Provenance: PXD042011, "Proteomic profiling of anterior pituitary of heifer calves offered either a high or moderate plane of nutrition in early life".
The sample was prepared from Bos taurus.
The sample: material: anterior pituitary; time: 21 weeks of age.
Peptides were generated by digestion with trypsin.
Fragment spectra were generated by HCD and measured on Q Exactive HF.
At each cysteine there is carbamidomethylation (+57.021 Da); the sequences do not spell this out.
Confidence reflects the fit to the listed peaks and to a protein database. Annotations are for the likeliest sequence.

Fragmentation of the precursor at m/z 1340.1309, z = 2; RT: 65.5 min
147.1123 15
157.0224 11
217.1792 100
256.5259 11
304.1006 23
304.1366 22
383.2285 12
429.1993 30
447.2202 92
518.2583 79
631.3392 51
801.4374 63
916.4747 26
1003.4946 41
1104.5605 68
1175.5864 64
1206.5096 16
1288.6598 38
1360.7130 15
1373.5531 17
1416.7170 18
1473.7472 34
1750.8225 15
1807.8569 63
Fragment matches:
447.22	y4
518.26	y5
1104.56	y11
1175.59	y12
1807.86	y20
801.44	y8
631.34	y6
1003.49	y10
1288.66	y13
1473.75	y16
916.47	y9
1416.72	y15
1373.55	b16-H2O
1206.51	b13
147.11	y1
Top candidate: FVSSSSGGYGGGYGGALATSDGLLAGNEK (prob. 90%)
Mods: none | Elemental formula: C115H175N31O43 | Theoretical neutral mass: 2678.2460 Da | Bonds covered: 13 of 28 | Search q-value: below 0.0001 | Organism: Bos taurus | Precursor neutral mass: 2678.247 Da | Stretches of unproven order: F1-Y9, G10-Y13, G15-A16, G22-L23, G26-E28